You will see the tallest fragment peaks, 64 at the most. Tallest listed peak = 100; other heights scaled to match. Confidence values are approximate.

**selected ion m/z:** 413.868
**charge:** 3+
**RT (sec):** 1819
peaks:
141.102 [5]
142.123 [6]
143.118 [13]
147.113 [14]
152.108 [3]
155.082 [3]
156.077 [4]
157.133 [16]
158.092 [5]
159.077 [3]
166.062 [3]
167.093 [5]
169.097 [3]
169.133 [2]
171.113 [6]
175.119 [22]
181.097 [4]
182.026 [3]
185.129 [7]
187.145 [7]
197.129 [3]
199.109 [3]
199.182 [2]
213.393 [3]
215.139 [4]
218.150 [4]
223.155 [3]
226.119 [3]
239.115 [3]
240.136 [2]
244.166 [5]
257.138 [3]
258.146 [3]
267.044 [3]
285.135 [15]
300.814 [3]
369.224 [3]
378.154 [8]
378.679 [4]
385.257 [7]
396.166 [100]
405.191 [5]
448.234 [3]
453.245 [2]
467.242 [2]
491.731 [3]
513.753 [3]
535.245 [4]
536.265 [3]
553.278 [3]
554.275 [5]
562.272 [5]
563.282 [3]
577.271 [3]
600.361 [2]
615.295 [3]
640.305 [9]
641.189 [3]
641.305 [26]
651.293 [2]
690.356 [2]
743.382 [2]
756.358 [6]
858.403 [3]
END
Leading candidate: VASPEH(+57.02)NC(+57.02)LR (prob. 90%)
Modified residues: carbamidomethylation on H6 and carbamidomethylation on C8
Theoretical neutral mass: 1238.5826 Da
Bonds covered: 6 of 9
Observed mass: 1238.582 Da
Marked peaks: 143.118: a2, 158.092: y1-NH3, 171.113: b2, 175.119: y1, 240.136: b3-H2O, 258.146: b3, 378.679: y5++, 448.234: y3, 491.731: y7++, 535.245: y8++, 562.272: y4, 756.358: y5

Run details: The sample was obtained from Rattus norvegicus. Conditions of this sample: strain: Sprague-Dawley; material: liver; treatment: none (standard diet alone); dose: 0 mg/kg body weight; medium: standard diet; time: 12 weeks. The digesting enzyme was trypsin. Acquired on Q Exactive with HCD.